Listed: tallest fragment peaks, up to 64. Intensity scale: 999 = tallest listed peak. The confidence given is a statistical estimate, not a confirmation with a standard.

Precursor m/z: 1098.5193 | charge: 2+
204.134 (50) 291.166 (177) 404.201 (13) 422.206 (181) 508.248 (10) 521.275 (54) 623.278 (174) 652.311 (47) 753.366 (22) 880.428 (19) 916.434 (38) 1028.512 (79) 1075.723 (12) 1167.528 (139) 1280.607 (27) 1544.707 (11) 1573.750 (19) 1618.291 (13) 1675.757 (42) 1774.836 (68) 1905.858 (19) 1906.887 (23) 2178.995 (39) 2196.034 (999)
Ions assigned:
204.134	y2 +GK
291.166	y3 +S
422.206	y4 +M
521.275	y5 +V
652.311	y6 +M
753.366	y7 +T
916.434	y8 +Y
1573.750	y14
508.248	b4
623.278	b5 +D
880.428	b7 +KE
1167.528	b10 +TAD
1280.607	b11 +I
1544.707	b13 +YT
1675.757	b14 +M
1774.836	b15 +V
1905.858	b16 +M
404.201	y4-H2O
2196.034	p
Assignment: SRYTDKETADIYTMVMSGK
Chance of being right: 99%
Modified residues: none; Elemental formula: C93H150N24O33S2; Explained intensity: 93%; Bonds covered: 11 of 18; From protein: Putative [LysW]-aminoadipate/[LysW]-glutamate kinase (argB, A0A060HQX8); Taxon: Nitrososphaera viennensis; Precursor neutral mass: 2195.024 Da; Order not fixed by the main ion series: S1-T4, K6-E7, T8-D10, G18-K19

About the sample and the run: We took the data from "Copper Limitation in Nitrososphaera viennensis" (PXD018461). Organism(s): Nitrososphaera viennensis EN76. Experimental condition: strain: EN76; material: cells; treatment: copper limitation (TETA chelator); time: 13 days; extract: TRIzol protein extract. Digested with trypsin. Spectrometer: Q Exactive Plus. Charge deconvolution was applied to those fragments whose charge was readable.